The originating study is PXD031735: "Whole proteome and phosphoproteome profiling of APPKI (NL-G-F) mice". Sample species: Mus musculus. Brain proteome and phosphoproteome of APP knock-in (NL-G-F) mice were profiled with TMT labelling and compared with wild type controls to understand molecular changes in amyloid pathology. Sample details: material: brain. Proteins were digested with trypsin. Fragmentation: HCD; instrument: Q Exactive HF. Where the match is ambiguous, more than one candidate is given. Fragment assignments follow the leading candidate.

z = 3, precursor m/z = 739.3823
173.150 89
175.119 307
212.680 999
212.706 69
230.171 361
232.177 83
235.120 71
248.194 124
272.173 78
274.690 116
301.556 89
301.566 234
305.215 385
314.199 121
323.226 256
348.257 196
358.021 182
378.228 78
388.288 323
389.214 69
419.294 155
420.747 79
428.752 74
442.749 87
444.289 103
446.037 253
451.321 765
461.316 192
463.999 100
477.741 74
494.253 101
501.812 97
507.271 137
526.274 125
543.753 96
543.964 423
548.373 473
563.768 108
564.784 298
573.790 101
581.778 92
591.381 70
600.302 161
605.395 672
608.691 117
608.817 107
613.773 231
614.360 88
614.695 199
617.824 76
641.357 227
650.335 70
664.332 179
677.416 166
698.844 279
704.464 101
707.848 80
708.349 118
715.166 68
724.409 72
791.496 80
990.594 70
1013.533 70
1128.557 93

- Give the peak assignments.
  274.69 -> y2++, 305.22 -> cleaved tag, 314.20 -> b3-H3PO4++, 378.23 -> b4-H3PO4++, 442.75 -> b5-H3PO4++, 451.32 -> y1, 461.32 -> b1, 507.27 -> b6-H3PO4++, 548.37 -> y2, 564.78 -> b7-H3PO4++, 600.30 -> b8-H3PO4++, 605.40 -> y3, 613.77 -> b7++, 664.33 -> b9-H3PO4++, 704.46 -> y4, 707.85 -> b10-H3PO4++, 708.35 -> b10-H3PO4++ M+1, 791.50 -> y5, 990.59 -> y7, 1013.53 -> b6-H3PO4, 1128.56 -> b7-H3PO4

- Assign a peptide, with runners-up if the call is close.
  (+304.21)-RPS(+79.97)QEEDAQSVGPK(+304.21)
Confidence: 99%